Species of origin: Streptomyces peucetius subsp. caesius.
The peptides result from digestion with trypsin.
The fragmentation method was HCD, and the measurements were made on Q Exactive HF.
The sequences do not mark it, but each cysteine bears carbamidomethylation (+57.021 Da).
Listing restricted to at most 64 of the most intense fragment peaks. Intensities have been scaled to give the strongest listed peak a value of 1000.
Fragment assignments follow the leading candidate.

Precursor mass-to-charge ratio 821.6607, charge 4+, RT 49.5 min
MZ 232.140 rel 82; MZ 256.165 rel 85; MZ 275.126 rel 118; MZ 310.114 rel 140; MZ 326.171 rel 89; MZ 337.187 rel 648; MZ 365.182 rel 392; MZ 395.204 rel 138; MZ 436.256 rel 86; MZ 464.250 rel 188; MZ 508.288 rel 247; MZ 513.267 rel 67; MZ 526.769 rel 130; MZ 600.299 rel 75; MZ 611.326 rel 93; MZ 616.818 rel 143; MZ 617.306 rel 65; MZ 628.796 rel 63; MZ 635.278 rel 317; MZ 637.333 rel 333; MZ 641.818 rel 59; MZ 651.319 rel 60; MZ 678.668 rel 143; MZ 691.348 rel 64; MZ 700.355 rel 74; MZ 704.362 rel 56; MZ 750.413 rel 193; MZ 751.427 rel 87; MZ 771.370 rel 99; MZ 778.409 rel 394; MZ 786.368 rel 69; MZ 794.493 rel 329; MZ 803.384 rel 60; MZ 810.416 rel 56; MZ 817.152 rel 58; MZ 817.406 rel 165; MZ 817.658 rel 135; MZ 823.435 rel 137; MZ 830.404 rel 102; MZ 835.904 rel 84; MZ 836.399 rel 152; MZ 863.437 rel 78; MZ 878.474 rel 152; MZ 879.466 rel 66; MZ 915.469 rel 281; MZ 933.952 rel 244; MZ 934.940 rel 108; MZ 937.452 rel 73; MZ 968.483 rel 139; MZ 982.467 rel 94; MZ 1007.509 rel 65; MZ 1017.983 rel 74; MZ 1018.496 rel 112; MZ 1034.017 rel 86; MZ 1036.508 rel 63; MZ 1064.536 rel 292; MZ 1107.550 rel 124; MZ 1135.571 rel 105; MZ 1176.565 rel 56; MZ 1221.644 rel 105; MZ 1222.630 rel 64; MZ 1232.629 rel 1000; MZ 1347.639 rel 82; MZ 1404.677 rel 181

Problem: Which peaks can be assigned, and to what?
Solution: 232.140 [y2 +GR], 395.204 [y3 +Y], 508.288 [y4 +L], 637.333 [y5 +E], 750.413 [y6 +I], 878.474 [y7 +Q], 1007.509 [y8 +E], 1064.536 [y9 +G], 1135.571 [y10 +A], 1232.629 [y11 +P], 616.818 [y11++], 1404.677 [y13 +GD], 771.370 [y14++ +H], 933.952 [y17++ +PLD], 1034.017 [y19++ +TV], 1107.550 [y20++ +F], 365.182 [b4-NH3], 464.250 [b5-NH3], 778.409 [b8-H2O], 915.469 [b9-H2O], 526.769 [b10-H2O++], 600.299 [b11-H2O++], 651.319 [b12-NH3++], 700.355 [b13-H2O++], 863.437 [b16-NH3++], 1017.983 [b19-NH3++], 817.152 [prec-H2O++++], 817.406 [prec-NH3++++], 256.165 [internal GVV], 275.126 [internal HH], 310.114 [internal DHG], 326.171 [internal PLD], 635.278 [internal PLDHGD], 817.658 [prec-NH3++++ iso1]

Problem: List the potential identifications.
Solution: QPGVVLSDHHFTVPLDHGDPAGEQIELYGR
Confidence in the match: almost certain